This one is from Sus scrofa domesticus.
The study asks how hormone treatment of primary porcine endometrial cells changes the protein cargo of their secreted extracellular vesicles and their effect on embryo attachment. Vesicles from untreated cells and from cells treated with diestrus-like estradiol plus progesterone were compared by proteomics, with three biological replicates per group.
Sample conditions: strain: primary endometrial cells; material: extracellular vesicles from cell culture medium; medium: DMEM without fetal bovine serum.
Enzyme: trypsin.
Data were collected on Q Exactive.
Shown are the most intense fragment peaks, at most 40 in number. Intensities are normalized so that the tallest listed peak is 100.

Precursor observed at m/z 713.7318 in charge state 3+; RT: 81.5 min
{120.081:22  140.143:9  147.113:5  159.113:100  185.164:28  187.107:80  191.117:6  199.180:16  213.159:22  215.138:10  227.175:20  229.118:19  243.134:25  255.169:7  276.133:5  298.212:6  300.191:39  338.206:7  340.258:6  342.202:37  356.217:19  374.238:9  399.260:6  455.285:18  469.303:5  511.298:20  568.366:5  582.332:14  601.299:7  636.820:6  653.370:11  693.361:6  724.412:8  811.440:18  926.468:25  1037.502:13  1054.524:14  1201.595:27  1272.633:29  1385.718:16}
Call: SVLVELILAFQDSAAAHNLK
Confidence: 0.99
Close rivals: -
Elemental formula: C97H159N25O29; Calculated monoisotopic mass: 2138.1736 Da; Matched intensity: 96%; Protein: Mucin 1 (Muc1, A0A8B6PI35); Organism: Sus scrofa; Cleavage: one end was not made by the enzyme; Order not fixed by the main ion series: S1-V2, E5-I7, N18-L19
Assignments:
147.113 → y1
374.238 → y3
511.298 → y4
582.332 → y5
653.370 → y6
724.412 → y7
811.440 → y8
926.468 → y9
1054.524 → y10
1201.595 → y11
601.299 → y11^2+
1272.633 → y12
636.820 → y12^2+
1385.718 → y13
693.361 → y13^2+
187.107 → b2
300.191 → b3
399.260 → b4
1037.502 → y10-NH3
159.113 → a2
185.164 → int(VL-CO)
199.180 → int(LI-CO)
213.159 → int(VL)
215.138 → int(EL-CO)
227.175 → int(LI)
229.118 → int(VE)
243.134 → int(EL)
276.133 → int(FQ)
298.212 → int(ILA)
338.206 → int(ELI-H2O)
340.258 → int(LIL)
342.202 → int(LVE)
356.217 → int(ELI)
455.285 → int(LVEL)
469.303 → int(ELIL)
120.081 → imm F